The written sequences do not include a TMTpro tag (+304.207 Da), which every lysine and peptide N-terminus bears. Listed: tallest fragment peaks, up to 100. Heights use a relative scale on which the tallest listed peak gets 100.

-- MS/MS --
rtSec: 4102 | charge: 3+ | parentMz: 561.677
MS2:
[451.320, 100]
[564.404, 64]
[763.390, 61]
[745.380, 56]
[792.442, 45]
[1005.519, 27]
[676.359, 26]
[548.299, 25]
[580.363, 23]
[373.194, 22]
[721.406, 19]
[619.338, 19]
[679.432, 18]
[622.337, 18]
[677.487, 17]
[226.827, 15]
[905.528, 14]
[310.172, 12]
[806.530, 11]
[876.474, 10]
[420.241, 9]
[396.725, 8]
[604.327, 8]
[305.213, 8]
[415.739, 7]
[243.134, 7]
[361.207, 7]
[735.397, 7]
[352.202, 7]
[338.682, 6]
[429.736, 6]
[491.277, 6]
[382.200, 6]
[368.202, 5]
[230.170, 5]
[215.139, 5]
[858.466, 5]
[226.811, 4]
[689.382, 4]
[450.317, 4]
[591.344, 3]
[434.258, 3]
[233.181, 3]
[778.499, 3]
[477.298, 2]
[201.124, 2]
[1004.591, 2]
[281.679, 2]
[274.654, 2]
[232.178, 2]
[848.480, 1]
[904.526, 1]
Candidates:
- Q(+0.98)STVALVVEK - 98%
Modifications: deamidation on Q1; Elemental formula: C63[13C]14H133N13[15N]4O23; Monoisotopic mass: 1682.0111 Da; From protein: ATP synthase subunit alpha (atpA, Q6MGM5); Protein positions: 204-213; Measured neutral mass: 1682.009 Da; Residues whose order the peaks leave open: S2-T3
Peak assignments: [(451.320, "y_1"), (792.442, "b_5"), (580.363, "y_2"), (721.406, "b_4"), (679.432, "y_3"), (622.337, "b_3"), (905.528, "b_6"), (604.327, "b_3-H2O"), (305.213, "tag ion"), (434.258, "b_1"), (778.499, "y_4"), (1004.591, "b_7"), (281.679, "y_2-H2O 2+")]
Probably co-isolated: DAGAGSIEILK (3+, m/z 561.34): b_2 491.277, b_3 548.299, y_2 564.404, b_4 619.338, b_5 676.359, y_3 677.487, b_6 763.390, y_4 806.530, b_7 876.474, b_8 1005.519

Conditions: Enzyme used for proteolysis: trypsin. The experiment used Orbitrap Fusion Lumos as its mass spectrometer.